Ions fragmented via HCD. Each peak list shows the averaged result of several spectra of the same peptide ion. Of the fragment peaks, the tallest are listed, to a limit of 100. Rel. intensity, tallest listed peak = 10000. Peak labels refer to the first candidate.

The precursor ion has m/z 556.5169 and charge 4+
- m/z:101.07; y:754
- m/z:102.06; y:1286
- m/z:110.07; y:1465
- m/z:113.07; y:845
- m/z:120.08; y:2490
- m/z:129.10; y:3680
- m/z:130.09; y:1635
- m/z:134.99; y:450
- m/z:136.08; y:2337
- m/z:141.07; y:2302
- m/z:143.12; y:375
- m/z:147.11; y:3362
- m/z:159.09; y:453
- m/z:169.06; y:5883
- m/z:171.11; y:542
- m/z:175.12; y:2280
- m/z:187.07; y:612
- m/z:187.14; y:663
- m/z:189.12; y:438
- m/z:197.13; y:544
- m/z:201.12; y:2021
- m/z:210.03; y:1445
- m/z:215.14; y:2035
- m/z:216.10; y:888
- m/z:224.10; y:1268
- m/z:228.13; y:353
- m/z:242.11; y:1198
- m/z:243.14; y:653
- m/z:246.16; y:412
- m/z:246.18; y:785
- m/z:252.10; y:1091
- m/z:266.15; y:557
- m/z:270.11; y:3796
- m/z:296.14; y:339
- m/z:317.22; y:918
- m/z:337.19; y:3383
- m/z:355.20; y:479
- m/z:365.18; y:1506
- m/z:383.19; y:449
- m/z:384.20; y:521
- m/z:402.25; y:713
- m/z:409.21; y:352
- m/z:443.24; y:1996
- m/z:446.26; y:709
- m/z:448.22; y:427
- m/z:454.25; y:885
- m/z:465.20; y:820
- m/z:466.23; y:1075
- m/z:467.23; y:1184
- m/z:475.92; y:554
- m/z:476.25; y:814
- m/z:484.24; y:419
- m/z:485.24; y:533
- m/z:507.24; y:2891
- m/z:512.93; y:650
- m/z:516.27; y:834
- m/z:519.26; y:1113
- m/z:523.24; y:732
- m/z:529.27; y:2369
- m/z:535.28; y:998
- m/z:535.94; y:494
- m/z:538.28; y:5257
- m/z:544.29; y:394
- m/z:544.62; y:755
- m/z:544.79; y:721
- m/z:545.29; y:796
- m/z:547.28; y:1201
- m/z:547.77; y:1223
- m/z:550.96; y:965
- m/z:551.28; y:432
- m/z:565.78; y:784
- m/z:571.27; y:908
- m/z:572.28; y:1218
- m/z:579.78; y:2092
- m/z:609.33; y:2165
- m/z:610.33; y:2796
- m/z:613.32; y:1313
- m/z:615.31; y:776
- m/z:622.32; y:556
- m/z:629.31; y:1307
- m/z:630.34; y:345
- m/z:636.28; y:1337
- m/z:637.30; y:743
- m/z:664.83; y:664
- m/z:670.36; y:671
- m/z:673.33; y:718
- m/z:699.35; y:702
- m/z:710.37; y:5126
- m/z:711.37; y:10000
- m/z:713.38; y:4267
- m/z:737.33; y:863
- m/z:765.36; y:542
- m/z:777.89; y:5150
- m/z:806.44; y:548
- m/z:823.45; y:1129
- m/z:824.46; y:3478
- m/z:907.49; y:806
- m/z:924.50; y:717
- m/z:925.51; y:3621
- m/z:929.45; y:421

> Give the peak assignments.
101.07 → imm Q
102.06 → imm E
110.07 → imm H
136.08 → imm Y
141.07 → b(2)-H2O
175.12 → y(1)
296.14 → b(3)
443.24 → y(4)-CH4SO
507.24 → y(4)
523.24 → b(10)++
572.28 → y(5)-CH4SO
579.78 → b(11)++
629.31 → b(12)++
636.28 → y(5)
664.83 → b(13)++
673.33 → y(6)-CH4SO
699.35 → b(14)-H2O++
737.33 → y(6)

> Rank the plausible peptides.
TGHTDKAGYNLVASATEGQM[+15.9949]R (prob. 0.99)

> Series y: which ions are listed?
y1, y4, y5 and y6.